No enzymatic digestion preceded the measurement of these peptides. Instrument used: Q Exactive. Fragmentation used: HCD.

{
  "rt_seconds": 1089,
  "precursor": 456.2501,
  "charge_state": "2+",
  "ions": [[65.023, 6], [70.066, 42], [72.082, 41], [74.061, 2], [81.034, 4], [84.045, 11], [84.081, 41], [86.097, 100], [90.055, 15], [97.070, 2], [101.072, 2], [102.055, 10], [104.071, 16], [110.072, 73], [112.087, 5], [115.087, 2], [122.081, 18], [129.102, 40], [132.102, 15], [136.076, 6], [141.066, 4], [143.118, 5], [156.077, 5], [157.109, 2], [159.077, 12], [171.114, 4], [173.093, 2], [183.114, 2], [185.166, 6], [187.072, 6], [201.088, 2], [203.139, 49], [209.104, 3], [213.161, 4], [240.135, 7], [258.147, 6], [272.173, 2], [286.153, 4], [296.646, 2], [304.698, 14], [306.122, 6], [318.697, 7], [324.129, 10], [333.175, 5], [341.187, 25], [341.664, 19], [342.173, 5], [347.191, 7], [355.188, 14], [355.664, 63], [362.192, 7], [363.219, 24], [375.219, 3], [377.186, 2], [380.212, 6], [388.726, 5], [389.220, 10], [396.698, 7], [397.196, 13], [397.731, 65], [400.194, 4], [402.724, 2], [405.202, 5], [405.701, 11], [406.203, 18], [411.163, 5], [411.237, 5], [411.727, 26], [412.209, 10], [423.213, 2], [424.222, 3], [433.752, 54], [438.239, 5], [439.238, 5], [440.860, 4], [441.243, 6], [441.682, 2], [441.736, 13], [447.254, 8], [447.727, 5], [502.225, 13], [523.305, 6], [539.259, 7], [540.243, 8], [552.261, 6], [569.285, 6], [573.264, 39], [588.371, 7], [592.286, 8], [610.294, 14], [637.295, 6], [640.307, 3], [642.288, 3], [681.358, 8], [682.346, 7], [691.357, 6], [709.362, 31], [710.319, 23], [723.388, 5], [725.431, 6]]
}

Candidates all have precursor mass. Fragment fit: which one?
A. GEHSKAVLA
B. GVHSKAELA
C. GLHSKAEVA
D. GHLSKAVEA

A; GEHSKAVLA. Match counts for b and y ions: 13 for A, 5 for B, 6 for C and 3 for D.

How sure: 99%
Marked peaks: 86.097 (L/I immonium), 110.072 (H immonium), 203.139 (y2), 72.082 (V immonium), 84.081 (K-NH3 immonium), 709.362 (b7), 411.727 (b8++), 363.219 (y7++), 90.055 (y1), 355.188 (b7++), 610.294 (b6), 159.077 (a2), 84.045 (E-H2O immonium), 102.055 (E immonium), 324.129 (b3), 592.286 (b6-H2O), 588.371 (y6), 539.259 (b5), 187.072 (b2), 691.357 (b7-H2O), 306.122 (b3-H2O), 725.431 (y7), 411.163 (b4), 402.724 (b8-H2O++), 296.646 (b6-H2O++)